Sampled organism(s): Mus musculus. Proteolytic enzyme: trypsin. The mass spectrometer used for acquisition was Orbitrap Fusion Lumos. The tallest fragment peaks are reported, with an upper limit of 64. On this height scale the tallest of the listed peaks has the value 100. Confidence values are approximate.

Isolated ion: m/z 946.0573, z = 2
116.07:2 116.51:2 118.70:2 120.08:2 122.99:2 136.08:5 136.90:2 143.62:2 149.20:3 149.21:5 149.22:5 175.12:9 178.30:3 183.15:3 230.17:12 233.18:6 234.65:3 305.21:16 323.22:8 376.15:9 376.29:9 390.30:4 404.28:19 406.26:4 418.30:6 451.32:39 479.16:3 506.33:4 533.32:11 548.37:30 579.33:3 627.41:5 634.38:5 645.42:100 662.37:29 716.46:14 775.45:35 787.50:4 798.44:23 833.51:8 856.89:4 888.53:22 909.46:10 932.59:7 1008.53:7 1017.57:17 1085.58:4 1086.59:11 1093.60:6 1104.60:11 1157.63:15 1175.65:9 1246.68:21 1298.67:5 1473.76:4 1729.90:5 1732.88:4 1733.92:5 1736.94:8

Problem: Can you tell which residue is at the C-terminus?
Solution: It is lysine (K).

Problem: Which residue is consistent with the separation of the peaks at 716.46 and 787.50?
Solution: The residue mass of alanine (A) is 71.04, which matches the gap of 71.04.

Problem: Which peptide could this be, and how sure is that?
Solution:
#1 (+304.21)-VEELIESAAPPK(+304.21) (prob. 0.99)

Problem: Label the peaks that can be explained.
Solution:
  451.32 y1
  548.37 y2
  645.42 y3
  716.46 y4
  787.50 y5
  404.28 b1
  533.32 b2
  662.37 b3
  775.45 b4
  888.53 b5
  1017.57 b6
  1104.60 b7
  1175.65 b8
  1246.68 b9
  627.41 y3-H2O
  1086.59 b7-H2O
  1157.63 b8-H2O
  376.29 a1
  634.38 a3
  305.21 intact tag

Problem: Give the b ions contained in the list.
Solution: b1, b2, b3, b4, b5, b6, b7, b8 and b9.

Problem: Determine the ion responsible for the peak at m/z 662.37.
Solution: It is b3 at m/z 662.37: the first 3 residues (VEE), charge 1+.

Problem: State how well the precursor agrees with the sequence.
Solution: The calculated m/z equals 946.0552; accordingly, the error equals +2.2 ppm.